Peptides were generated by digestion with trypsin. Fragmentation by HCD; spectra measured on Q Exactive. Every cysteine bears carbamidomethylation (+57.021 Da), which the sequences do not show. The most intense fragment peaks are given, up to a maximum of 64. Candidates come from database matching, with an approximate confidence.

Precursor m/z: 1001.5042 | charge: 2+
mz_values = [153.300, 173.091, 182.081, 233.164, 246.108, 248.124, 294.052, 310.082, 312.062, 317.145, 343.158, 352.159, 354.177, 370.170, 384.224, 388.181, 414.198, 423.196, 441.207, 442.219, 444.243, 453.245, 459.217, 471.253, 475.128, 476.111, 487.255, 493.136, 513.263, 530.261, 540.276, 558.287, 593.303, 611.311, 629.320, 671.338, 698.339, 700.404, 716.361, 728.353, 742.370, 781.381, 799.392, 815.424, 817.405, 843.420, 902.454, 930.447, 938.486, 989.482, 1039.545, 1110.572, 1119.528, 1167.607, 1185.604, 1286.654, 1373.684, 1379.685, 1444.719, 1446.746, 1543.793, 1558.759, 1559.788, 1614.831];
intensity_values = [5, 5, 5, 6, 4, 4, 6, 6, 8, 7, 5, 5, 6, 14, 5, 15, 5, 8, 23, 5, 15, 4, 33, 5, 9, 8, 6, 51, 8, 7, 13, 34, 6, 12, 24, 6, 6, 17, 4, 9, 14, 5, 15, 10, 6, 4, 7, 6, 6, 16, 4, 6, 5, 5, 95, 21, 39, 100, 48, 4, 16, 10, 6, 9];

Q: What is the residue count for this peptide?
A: Residues: 23.

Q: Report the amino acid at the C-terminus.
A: Glycine (G).

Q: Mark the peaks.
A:
248.124 y3 +TAG
444.243 y5 +PV
700.404 y8 +GKA
815.424 y9 +N[Deamidated]
902.454 y10 +S
989.482 y11 +S
1185.604 y13 +PV
593.303 y13++
1286.654 y14 +T
1373.684 y15 +S
1444.719 y16 +A
1543.793 y17 +V
1614.831 y18 +A
246.108 b3 +SSA
317.145 b4 +A
388.181 b5 +A
459.217 b6 +A
558.287 b7 +V
629.320 b8 +A
716.361 b9 +S
817.405 b10 +T
1558.759 b18
1167.607 y13-H2O
370.170 b5-H2O
441.207 b6-H2O
540.276 b7-H2O
611.311 b8-H2O
698.339 b9-H2O
799.392 b10-H2O
173.091 int. TA

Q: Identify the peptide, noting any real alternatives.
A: {"SSAAAAVASTPVSSN[Deamidated]GKAPVTAG": "firm, 99%"}

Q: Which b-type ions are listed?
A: b3, b4, b5, b6, b7, b8, b9, b10 and b18.